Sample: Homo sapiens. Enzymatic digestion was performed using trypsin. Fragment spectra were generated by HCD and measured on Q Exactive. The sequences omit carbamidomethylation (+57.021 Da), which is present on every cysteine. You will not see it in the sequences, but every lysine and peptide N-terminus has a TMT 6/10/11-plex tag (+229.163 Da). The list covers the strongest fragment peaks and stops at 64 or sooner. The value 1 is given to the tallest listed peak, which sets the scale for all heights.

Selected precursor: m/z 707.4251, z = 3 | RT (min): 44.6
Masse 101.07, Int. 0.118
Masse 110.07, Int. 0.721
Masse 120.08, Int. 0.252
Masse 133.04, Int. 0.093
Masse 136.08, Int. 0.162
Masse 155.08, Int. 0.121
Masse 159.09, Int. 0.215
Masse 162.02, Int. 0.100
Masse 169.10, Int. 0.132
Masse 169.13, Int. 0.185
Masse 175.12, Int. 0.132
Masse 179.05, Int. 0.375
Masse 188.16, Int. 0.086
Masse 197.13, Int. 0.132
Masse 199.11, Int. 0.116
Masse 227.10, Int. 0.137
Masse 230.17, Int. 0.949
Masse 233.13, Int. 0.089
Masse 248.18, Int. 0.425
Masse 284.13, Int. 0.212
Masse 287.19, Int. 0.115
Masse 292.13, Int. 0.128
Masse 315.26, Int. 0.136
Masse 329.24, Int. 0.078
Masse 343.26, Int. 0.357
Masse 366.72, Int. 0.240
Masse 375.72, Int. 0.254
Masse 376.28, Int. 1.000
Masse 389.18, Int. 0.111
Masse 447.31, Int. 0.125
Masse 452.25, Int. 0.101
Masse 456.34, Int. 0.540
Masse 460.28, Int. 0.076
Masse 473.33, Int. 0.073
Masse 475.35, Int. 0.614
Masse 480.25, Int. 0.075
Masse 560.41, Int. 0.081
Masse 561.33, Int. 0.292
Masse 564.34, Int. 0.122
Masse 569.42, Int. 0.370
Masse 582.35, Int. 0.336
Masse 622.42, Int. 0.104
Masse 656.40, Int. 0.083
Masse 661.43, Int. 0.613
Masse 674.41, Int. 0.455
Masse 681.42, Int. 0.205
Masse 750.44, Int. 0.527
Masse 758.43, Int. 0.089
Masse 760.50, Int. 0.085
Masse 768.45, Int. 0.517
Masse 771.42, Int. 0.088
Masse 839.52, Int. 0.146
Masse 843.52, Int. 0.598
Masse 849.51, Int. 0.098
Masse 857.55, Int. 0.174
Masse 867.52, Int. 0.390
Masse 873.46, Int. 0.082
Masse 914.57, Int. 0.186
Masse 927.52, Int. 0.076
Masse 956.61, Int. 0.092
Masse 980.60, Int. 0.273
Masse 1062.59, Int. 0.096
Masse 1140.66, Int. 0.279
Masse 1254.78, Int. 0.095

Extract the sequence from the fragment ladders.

The precursor at m/z 707.4251, charge 3+, has a neutral mass of 2119.253 Da.

The y ladder begins at 19.018 (water plus a proton) and is read from the C-terminus:
y1 376.28: +357.26 = K(+229.16)
y2 475.35: +99.07 = V
y3 661.43: +186.08 = W
y4 760.50: +99.07 = V
y5 857.55: +97.05 = P
y6 914.57: +57.02 = G
y8 1140.66: +226.09 = perhaps E + P (order unknown)
Last y ion to whole peptide (MH+): 979.60 = a stretch of undetermined residues

b ladder, read from the N-terminal end, beginning with a proton (1.007):
b1 287.19: +286.18 = G with the terminal +229.16
b? 582.35: +295.16 = a stretch of undetermined residues
b? 681.42: +99.07 = V
b? 768.45: +87.03 = S
b? 867.52: +99.07 = V
b? 980.60: +113.08 = L/I

These steps get as far as G{295.16}VSVL{226.09}GPVWVK, leaving the gaps open. Leu and Ile weigh the same, so both are written L.

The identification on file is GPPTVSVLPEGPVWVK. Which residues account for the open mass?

PPT weighs 295.153, for the gap of 295.16.
PE weighs 226.095, for the gap of 226.09.
Its calculated mass is 2119.245 Da, and the precursor gives 2119.253.

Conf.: secure
Fragment assignments: 376.28 (y1), 230.17 (cleaved tag), 475.35 (y2), 661.43 (y3), 750.44 (b6-18), 768.45 (b6), 867.52 (b7), 582.35 (b4), 1140.66 (y8), 980.60 (b8), 159.09 (Imm-W), 284.13 (int PEG), 681.42 (b5), 914.57 (y6), 857.55 (y5), 839.52 (a7), 564.34 (b4-18), 287.19 (b1), 849.51 (b7-18), 760.50 (y4), 480.25 (int PEGPV)